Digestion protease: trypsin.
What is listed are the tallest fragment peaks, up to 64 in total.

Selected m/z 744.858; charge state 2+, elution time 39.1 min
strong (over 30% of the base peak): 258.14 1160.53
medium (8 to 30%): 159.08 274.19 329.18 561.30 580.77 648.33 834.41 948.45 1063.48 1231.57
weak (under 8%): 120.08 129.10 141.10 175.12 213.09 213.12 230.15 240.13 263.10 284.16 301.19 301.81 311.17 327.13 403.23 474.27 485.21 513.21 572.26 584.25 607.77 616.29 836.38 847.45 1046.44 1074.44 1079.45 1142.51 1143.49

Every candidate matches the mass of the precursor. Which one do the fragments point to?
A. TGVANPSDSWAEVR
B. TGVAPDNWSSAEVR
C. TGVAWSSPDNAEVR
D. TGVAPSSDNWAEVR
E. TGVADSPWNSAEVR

Option B. Tally of matched b and y ions: 11 for A, 16 for B, 11 for C, 12 for D and 12 for E.

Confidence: near certain
Peak labels:
175.12 y1
274.19 y2
403.23 y3
474.27 y4
561.30 y5
648.33 y6
834.41 y7
948.45 y8
1063.48 y9
1160.53 y10
580.77 y10^2+
1231.57 y11
616.29 y11^2+
159.08 b2
258.14 b3
329.18 b4
1143.49 y10-NH3
572.26 y10-NH3^2+
607.77 y11-NH3^2+
240.13 b3-H2O
311.17 b4-H2O
230.15 a3
301.19 a4
213.09 PD internal
327.13 PDN internal
513.21 PDNW internal